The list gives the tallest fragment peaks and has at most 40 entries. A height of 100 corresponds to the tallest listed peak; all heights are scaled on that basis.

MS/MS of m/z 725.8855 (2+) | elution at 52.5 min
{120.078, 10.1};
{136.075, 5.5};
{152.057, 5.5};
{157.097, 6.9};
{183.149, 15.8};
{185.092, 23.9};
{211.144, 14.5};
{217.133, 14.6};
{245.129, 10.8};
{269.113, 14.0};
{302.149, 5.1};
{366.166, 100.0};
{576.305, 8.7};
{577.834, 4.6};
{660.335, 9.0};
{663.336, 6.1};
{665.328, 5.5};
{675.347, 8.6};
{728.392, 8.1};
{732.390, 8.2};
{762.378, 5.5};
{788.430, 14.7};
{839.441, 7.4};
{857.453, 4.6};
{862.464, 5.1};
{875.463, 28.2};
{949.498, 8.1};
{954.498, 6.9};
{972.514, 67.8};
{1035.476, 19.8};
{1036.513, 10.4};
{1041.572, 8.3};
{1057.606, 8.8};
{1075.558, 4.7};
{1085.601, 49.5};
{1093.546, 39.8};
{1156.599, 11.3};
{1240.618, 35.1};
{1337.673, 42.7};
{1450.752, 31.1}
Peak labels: 269.113 [y2 +SY]; 366.166 [y3 +P]; 576.305 [y5 +PL]; 663.336 [y6 +S]; 862.464 [y8 +AK]; 949.498 [y9 +S]; 1093.546 [y11 +GS]; 1240.618 [y12 +F]; 1337.673 [y13 +P]; 211.144 [b2 +IP]; 660.335 [b7]; 788.430 [b8 +K]; 875.463 [b9 +S]; 972.514 [b10 +P]; 1085.601 [b11 +L]; 857.453 [b9-H2O]; 954.498 [b10-H2O]; 183.149 [a2]; 1057.606 [a11]; 1450.752 [parent]; 157.097 [internal-SP-CO]; 185.092 [internal-SP]; 217.133 [internal-PF-CO]; 245.129 [internal-PF]; 302.149 [internal-PFG]; 120.078 [immonium F]; 136.075 [immonium Y]
Best match: IPFGSSAKSPLPSY (almost certain, 99%)
Calculated monoisotopic mass: 1449.7504 Da | Bonds covered: 11 of 13 | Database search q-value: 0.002 | Observed mass: 1449.756 Da

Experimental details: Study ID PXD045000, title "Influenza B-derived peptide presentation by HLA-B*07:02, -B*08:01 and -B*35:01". In terms of species, the sample is from Homo sapiens. Take into account that no protease digestion was applied to these peptides. Tandem mass spectra were obtained on Q Exactive.